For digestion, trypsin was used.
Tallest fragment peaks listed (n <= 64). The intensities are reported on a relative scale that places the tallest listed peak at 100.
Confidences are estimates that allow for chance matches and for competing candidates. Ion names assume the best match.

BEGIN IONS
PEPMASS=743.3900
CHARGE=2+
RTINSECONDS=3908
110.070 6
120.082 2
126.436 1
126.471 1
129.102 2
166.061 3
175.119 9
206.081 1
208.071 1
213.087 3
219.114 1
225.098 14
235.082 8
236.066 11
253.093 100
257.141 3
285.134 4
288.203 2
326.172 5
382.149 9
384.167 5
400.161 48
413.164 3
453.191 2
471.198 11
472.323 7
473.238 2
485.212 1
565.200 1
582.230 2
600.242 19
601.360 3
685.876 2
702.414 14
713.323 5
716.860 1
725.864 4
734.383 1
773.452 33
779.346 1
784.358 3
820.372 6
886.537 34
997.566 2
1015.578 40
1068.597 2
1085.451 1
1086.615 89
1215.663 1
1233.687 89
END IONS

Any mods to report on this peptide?
No, there is none to report.

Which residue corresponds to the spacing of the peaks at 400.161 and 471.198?
For a gap of 71.037, the match is alanine (A), with residue mass 71.037.

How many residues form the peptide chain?
Length: 13 residues.

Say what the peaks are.
175.119 (y(1) +R); 288.203 (y(2) +L); 472.323 (y(4) +AI); 601.360 (y(5) +E); 702.414 (y(6) +T); 773.452 (y(7) +A); 886.537 (y(8) +L); 1015.578 (y(9) +E); 1086.615 (y(10) +A); 1233.687 (y(11) +F); 685.876 (y(12)++ +H); 253.093 (b(2) +DH); 400.161 (b(3) +F); 471.198 (b(4) +A); 600.242 (b(5) +E); 713.323 (b(6) +L); 784.358 (b(7) +A); 997.566 (y(9)-H2O); 1068.597 (y(10)-H2O); 1215.663 (y(11)-H2O); 235.082 (b(2)-H2O); 382.149 (b(3)-H2O); 453.191 (b(4)-H2O); 582.230 (b(5)-H2O); 225.098 (a(2)); 734.383 (precursor-H2O++); 219.114 (internal FA); 257.141 (internal HF-CO); 285.134 (internal HF); 485.212 (internal HFAE); 110.070 (imm H); 120.082 (imm F)

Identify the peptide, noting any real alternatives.
DHFAELATEAILR
P(correct): 0.99
Other contenders: none

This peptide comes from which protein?
CCT-beta (SMACR_03648, A0A8S9A137), residues 129 to 141.

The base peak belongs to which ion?
The peak at m/z 253.093 is assigned to b(2), which represents the first 2 residues (DH), charge 1+.

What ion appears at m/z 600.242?
m/z 600.242 is assigned as b(5), that is, the first 5 residues (DHFAE), charge 1+.

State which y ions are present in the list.
y1, y2, y4, y5, y6, y7, y8, y9, y10, y11 and y12.